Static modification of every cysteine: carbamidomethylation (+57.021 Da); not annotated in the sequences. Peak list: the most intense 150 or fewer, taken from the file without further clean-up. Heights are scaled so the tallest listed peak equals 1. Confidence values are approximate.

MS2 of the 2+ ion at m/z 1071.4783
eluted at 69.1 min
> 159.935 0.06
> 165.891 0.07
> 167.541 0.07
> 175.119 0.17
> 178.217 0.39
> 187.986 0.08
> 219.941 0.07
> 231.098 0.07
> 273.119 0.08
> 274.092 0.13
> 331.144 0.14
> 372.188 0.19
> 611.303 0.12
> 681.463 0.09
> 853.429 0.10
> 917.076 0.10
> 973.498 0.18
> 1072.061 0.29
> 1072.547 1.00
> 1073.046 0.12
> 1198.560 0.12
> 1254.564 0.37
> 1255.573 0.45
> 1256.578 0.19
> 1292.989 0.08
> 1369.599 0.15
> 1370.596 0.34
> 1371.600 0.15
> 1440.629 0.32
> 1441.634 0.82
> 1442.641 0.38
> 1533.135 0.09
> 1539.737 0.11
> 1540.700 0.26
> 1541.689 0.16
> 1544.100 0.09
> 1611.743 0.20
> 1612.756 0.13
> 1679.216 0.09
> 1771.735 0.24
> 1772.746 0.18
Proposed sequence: GTNVCAVAN[+0.9840]GGCQQLCLYR [leaning, 80%]; or GTNVCAVANGGCQQ[+0.9840]LCLYR [doubtful, 5%]
Labelled peaks for the first candidate: 175.119 = y1+; 273.119 = b3+; 331.144 = VCA internal; 372.188 = b4+; 611.303 = y4+; 1254.564 = y10+; 1255.573 = y10+ isotope; 1256.578 = y10+ 2nd isotope; 1369.599 = y11+; 1440.629 = y12+

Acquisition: The analysed material came from Homo sapiens. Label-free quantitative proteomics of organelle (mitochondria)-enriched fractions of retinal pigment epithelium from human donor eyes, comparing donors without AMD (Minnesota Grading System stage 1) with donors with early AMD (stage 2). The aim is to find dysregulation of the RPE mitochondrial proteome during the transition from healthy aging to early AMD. The digest was prepared with trypsin. MS/MS acquired on Orbitrap Fusion Lumos.